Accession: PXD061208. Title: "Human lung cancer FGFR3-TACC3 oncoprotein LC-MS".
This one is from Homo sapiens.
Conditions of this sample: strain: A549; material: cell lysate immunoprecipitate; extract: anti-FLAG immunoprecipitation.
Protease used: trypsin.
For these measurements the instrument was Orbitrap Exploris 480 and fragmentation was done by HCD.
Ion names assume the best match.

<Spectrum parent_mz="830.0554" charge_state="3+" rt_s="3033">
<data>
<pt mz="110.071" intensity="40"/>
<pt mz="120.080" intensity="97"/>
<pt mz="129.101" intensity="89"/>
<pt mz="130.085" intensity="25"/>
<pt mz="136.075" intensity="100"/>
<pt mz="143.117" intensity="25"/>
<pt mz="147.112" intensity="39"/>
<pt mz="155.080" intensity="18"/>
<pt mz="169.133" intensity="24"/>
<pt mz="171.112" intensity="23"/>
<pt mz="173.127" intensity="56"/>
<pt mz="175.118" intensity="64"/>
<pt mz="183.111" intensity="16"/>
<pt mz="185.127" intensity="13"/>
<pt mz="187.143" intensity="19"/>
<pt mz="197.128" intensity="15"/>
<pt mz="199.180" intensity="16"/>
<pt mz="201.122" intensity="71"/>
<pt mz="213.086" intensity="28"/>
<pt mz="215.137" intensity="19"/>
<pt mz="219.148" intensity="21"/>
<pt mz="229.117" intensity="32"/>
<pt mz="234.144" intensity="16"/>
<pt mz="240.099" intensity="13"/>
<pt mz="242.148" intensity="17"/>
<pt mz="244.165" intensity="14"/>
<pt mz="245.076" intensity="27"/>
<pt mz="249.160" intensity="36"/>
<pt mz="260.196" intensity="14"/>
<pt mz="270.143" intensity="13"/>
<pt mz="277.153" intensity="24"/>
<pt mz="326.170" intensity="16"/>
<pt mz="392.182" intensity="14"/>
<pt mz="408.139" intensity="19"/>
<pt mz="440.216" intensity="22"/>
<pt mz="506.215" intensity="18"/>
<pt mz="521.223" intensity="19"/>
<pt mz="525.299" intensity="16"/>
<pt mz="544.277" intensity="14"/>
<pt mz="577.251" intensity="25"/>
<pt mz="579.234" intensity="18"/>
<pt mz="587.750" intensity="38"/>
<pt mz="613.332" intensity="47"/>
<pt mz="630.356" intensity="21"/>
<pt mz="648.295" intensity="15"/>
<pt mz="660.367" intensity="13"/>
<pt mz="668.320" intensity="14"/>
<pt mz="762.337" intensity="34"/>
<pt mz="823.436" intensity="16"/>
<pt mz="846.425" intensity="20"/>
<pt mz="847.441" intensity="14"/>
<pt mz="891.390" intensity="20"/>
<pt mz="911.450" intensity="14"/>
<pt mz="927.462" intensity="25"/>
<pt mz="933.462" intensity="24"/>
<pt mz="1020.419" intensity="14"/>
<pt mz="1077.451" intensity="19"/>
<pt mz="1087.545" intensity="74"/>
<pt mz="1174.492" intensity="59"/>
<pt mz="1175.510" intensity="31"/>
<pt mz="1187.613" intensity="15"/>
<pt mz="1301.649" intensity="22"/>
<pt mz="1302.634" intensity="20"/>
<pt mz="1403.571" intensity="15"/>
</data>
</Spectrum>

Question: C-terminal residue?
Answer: R, arginine.

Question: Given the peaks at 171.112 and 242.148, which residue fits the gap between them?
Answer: The gap equals 71.036 and corresponds to alanine (A), which has a residue mass of 71.037.

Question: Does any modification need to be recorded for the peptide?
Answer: No, there is none to report.

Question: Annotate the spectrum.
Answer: y1 at 175.118 | y4 at 506.215 | y5 at 577.251 | y6 at 648.295 | y7 at 762.337 | y8 at 891.390 | y9 at 1020.419 | y10 at 1077.451 | y11 at 1174.492 | y11^2 at 587.750 | y13 at 1403.571 | b2 at 171.112 | b3 at 242.148 | b6 at 544.277 | y11-NH3^2 at 579.234 | b5-NH3 at 440.216 | a2 at 143.117

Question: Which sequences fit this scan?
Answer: {"GLAQSSLALLMDNPGEENAASEDR": "secure, 99%"}

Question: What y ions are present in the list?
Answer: y1, y4, y5, y6, y7, y8, y9, y10, y11 and y13.

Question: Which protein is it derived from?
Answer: Protein angel homolog 1 (ANGEL1, Q9UNK9), residues 85 to 108.

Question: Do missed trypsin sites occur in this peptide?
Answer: Count: 0.